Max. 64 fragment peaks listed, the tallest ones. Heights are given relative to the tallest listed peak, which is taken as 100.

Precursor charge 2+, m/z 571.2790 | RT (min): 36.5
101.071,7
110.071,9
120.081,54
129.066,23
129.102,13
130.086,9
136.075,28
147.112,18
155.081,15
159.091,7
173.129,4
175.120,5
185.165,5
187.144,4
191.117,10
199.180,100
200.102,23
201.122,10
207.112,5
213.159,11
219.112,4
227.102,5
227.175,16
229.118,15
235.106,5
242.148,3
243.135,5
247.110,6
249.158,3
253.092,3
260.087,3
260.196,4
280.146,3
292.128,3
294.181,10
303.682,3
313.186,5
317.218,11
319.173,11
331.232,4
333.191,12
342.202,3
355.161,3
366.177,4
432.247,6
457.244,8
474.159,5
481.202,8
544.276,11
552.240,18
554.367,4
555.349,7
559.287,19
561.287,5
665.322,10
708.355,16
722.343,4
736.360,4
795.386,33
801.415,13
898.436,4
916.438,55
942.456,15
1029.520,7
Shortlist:
* AGAFSFEDGLK - 0.99
Modified residues: none
Elemental formula: C52H76N12O17
Calculated monoisotopic mass: 1140.5451 Da
Error: -1.5 ppm
Bonds covered: 9 of 10
Neutral mass: 1140.543 Da
Cleavage: one end was not made by the enzyme
Stretches of unproven order: A1-G2
Peaks accounted for: 101.071 -> a2, 120.081 -> imm. F, 129.066 -> b2, 129.102 -> y1-H2O, 130.086 -> y1-NH3, 147.112 -> y1, 200.102 -> b3, 260.196 -> y2, 317.218 -> y3, 432.247 -> y4, 561.287 -> y5, 708.355 -> y6, 795.386 -> y7, 942.456 -> y8

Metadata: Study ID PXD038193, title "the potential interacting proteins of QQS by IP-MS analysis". The analysed material came from Arabidopsis thaliana. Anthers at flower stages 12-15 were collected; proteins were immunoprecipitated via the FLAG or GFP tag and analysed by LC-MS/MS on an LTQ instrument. Recorded for this sample: material: anthers; time: flower stage 12-15; genotype: QQS overexpression (35S:QQS-Flag); extract: anti-FLAG immunoprecipitation. Protein cleavage by trypsin. The peptide ions were fragmented by HCD; the mass spectrometer was LTQ.